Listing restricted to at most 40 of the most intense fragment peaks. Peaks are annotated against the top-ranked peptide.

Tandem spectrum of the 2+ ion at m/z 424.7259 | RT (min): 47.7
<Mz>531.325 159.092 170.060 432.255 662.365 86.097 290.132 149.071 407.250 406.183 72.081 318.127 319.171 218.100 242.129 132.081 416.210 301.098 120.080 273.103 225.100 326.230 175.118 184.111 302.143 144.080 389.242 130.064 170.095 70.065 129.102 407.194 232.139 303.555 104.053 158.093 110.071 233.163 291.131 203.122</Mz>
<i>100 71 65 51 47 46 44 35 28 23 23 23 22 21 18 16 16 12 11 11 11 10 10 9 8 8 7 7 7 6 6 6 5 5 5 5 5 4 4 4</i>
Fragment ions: 175.118 (y(1)) | 232.139 (y(2)) | 319.171 (y(3)) | 432.255 (y(4)) | 531.325 (y(5)) | 662.365 (y(6)) | 318.127 (b(2)) | 158.093 (y(1)-NH3) | 302.143 (y(3)-NH3) | 290.132 (a(2)) | 416.210 (prec-NH3 2+) | 72.081 (Imm-V) | 86.097 (Imm-L/I) | 104.053 (Imm-M) | 159.092 (Imm-W)
Assignment: WMVLSGR
Chance of being right: 99%
Mods: none
Elemental formula: C38H61N11O9S
Calculated mass: 847.4374 Da
Error: -0.2 ppm
Matched intensity: 58%
Backbone bonds with an ion: 6 of 6
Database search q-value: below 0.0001
Measured neutral mass: 847.437 Da

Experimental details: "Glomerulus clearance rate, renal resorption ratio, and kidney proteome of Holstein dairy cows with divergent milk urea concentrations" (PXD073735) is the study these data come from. Organism: Bos taurus. Experimental condition: strain: German Holstein; material: kidney cortex and medulla; medium: total mixed ration, 15% crude protein. For digestion, trypsin was used. Spectrometer: Q Exactive HF.